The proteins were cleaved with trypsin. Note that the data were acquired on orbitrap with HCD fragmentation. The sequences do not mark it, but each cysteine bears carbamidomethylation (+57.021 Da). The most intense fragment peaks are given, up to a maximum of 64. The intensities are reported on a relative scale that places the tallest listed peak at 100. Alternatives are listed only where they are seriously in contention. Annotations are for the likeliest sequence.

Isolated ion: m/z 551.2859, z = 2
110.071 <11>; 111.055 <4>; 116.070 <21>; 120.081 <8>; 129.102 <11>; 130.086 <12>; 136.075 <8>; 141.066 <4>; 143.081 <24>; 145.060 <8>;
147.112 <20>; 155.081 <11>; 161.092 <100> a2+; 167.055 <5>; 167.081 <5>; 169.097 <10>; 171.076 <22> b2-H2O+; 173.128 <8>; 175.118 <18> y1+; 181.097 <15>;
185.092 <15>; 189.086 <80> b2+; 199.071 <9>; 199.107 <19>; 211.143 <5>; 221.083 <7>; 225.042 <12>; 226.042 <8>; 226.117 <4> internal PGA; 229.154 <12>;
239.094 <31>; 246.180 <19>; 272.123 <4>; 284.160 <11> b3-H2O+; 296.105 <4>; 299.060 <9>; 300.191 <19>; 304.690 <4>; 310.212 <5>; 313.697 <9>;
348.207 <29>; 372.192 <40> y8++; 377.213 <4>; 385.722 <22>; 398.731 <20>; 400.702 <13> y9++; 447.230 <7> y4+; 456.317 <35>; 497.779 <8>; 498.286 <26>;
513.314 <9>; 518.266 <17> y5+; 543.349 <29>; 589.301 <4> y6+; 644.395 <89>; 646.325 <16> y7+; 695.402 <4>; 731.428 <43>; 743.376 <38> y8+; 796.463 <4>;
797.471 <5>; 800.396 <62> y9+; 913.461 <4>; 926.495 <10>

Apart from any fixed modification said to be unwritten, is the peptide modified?
No, none.

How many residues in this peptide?
Residue count: 12.

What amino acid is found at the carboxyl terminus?
R, that is, arginine.

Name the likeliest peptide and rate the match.
#1 TSIGPGAASGQR | 0.99

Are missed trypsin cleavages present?
Zero.

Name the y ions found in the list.
y1, y4, y5, y6, y7, y8 and y9.

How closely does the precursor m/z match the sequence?
Calculated m/z 551.2860 implies an error of -0.2 ppm.